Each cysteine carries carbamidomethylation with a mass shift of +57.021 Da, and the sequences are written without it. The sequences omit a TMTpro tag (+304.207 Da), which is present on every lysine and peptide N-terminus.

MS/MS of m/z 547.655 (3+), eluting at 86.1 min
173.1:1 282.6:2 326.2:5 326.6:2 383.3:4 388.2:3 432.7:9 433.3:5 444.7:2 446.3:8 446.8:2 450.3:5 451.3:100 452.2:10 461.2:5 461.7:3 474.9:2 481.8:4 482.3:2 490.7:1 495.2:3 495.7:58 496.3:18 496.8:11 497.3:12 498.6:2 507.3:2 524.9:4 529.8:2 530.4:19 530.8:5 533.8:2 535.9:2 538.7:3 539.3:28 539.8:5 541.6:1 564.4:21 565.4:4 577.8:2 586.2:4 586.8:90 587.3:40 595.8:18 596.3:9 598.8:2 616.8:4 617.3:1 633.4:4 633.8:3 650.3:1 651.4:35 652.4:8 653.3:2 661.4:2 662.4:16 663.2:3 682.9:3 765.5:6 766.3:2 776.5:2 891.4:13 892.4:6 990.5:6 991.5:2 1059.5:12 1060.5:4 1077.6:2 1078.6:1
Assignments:
* 282.6 = y2(2+)
* 326.2 = y3(2+)
* 446.3 = b5(2+)
* 451.3 = y1
* 452.2 = y1 13C
* 481.8 = y6-H2O(2+)
* 495.7 = b6(2+)
* 530.4 = b7-H2O(2+) or b2-H2O
* 539.3 = b7(2+)
* 564.4 = y2
* 565.4 = y2 13C
* 586.8 = b8-H2O(2+)
* 595.8 = b8(2+)
* 651.4 = y3
* 652.4 = y3 13C
* 661.4 = b3
* 891.4 = b5
* 892.4 = b5 13C
* 990.5 = b6
* 991.5 = b6 13C
* 1059.5 = b7-H2O
* 1060.5 = b7-H2O 13C
Ranking: {"GWLDDVSLK": "99%"}
Elemental formula: C63[13C]14H123N13[15N]4O21
Calculated mass: 1639.9431 Da
Explained intensity: 67%
Backbone bonds with an ion: 5 of 8
From protein: Alpha-1,2-mannosidase (KY5_6162c, A0A291QH95)
Observed mass: 1639.943 Da

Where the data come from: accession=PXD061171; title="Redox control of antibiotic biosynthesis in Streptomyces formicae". Sample source (organism): Streptomyces formicae. Conditions of this sample: material: whole-cell biomass; medium: SFM agar; time: 5 days growth. The proteins underwent trypsin digestion. MS/MS on Orbitrap Eclipse, fragmentation by CID. Fragment m/z values are accurate only to about 0.5.